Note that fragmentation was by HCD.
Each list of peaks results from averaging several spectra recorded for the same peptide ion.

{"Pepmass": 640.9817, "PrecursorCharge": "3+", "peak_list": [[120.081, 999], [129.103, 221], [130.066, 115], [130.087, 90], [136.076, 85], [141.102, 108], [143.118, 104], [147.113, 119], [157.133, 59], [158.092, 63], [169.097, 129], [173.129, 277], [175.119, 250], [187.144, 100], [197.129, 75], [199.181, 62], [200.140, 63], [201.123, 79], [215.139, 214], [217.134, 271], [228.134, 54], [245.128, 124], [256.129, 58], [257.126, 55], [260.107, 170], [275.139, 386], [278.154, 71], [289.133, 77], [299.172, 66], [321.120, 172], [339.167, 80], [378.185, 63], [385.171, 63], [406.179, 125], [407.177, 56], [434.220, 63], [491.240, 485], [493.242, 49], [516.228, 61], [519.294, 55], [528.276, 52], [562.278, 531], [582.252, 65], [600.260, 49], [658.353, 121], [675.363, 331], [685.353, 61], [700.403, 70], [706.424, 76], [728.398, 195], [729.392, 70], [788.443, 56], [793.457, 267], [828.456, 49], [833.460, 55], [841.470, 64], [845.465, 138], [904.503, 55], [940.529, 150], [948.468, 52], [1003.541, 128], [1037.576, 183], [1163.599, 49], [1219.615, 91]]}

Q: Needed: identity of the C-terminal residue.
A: Arginine (R).

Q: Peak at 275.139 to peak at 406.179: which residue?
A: That is a gap of 131.040, so it matches methionine (M) (residue mass 131.040).

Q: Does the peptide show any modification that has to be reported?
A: Yes, list formylation on the N-terminus.

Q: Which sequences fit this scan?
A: {"(+27.99)-VFMQPASEGTGIIAGGAMR": 0.99}

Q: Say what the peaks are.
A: 175.119 y1, 434.220 y4, 491.240 y5, 562.278 y6, 675.363 y7, 788.443 y8, 845.465 y9, 1003.541 y11, 1219.615 y13, 275.139 b2, 406.179 b3, 158.092 y1-NH3, 289.133 y2-NH3, 685.353 y15-H2O++, 257.126 b2-H2O, 516.228 b4-H2O, 378.185 a3, 141.102 int(PA-CO), 169.097 int(PA), 256.129 int(PAS), 260.107 int(MQ), 299.172 int(IAGG), 385.171 int(PASE), 407.177 int(FMQ), 120.081 imm. F

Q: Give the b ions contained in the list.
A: b2 and b3.

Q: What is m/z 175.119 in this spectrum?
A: m/z 175.119 is labelled y1, which refers to the last residue (R), charge 1+.

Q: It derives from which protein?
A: Small ribosomal subunit protein uS5 (rpsE, P0A7W1), residues 94 to 112.

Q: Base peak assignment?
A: Identity of m/z 120.081: imm. F - the immonium ion of phenylalanine.